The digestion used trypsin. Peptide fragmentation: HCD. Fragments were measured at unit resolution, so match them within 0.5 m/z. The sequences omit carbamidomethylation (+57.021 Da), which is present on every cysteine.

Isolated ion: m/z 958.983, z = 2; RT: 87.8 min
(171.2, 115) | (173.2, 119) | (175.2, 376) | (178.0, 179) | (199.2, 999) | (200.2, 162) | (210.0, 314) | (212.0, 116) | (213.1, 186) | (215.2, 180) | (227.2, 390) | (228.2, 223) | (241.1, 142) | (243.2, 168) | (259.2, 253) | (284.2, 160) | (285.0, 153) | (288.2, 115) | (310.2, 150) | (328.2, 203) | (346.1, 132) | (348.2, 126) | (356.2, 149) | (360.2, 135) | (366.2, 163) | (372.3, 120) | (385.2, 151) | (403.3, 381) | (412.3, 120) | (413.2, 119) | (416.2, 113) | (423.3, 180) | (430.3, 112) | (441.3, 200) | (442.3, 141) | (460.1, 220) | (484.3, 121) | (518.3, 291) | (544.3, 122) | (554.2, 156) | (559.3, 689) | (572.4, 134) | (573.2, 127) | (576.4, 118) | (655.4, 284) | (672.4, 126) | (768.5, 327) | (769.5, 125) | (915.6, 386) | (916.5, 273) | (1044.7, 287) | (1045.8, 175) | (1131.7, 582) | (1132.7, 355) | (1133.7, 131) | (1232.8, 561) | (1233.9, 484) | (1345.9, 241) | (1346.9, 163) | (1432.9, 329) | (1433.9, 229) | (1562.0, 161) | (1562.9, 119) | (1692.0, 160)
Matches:
1) LIEESLTSEFIHDIDR: firm, 99%
PTMs: none
Chemical formula: C84H133N21O30
Calculated mass: 1915.9527 Da
Cleavages seen: 13 of 15
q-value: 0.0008
Neutral mass: 1915.951 Da
Termini: one end was not made by the enzyme
Labelled peaks: 175.2 y1+, 403.3 y3+, 518.3 y4+, 655.4 y5+, 768.5 y6+, 915.6 y7+, 1044.7 y8+, 1131.7 y9+, 1232.8 y10+, 1345.9 y11+, 1432.9 y12+, 1562.0 y13+, 227.2 b2+, 356.2 b3+, 572.4 b5+, 554.2 b5-H2O+, 199.2 a2+, 328.2 a3+, 544.3 a5+, 769.5 y6+ isotope, 916.5 y7+ isotope, 1045.8 y8+ isotope, 1132.7 y9+ isotope, 1233.9 y10+ isotope, 1346.9 y11+ isotope, 1433.9 y12+ isotope, 1562.9 y13+ isotope